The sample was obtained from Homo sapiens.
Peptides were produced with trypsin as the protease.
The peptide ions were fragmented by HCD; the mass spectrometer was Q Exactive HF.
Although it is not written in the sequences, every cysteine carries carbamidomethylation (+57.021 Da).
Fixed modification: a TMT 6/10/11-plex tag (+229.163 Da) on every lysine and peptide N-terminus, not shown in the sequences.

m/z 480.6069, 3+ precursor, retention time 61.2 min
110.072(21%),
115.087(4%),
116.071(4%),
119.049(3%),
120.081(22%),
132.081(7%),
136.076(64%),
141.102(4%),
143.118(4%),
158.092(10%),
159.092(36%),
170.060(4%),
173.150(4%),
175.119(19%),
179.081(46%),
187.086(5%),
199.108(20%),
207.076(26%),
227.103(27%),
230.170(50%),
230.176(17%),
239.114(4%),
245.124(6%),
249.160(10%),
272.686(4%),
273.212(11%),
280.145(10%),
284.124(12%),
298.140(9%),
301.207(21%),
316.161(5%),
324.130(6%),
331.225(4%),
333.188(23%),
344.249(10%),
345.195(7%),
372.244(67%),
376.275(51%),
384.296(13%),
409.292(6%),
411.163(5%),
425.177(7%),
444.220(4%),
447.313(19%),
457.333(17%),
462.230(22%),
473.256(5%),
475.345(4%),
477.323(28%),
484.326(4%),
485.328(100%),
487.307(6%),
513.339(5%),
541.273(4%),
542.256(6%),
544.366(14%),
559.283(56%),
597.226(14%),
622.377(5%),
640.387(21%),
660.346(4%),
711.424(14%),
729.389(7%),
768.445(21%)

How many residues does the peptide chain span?
The peptide is 12 residues long.

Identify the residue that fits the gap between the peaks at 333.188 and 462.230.
The observed gap, 129.042, agrees with the residue mass of glutamate (E), 129.043.

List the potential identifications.
AALPEGLPEASR
ID confidence: 99%
Other candidates: none found

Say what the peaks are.
485.328	b3
372.244	b2
559.283	y5
230.170	intact tag
227.103	PE internal
333.188	y3
462.230	y4
768.445	b6
301.207	b1
199.108	PE-CO internal
175.119	y1
457.333	a3
711.424	b5
284.124	PEG internal
273.212	a1
344.249	a2
158.092	y1-NH3
280.145	y5 2+
298.140	PEA internal
729.389	y7
542.256	y5-NH3
245.124	y2-NH3
316.161	y3-NH3
541.273	y5-H2O
444.220	y4-H2O

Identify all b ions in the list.
b1, b2, b3, b5 and b6.

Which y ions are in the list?
y1, y3, y4, y5 and y7.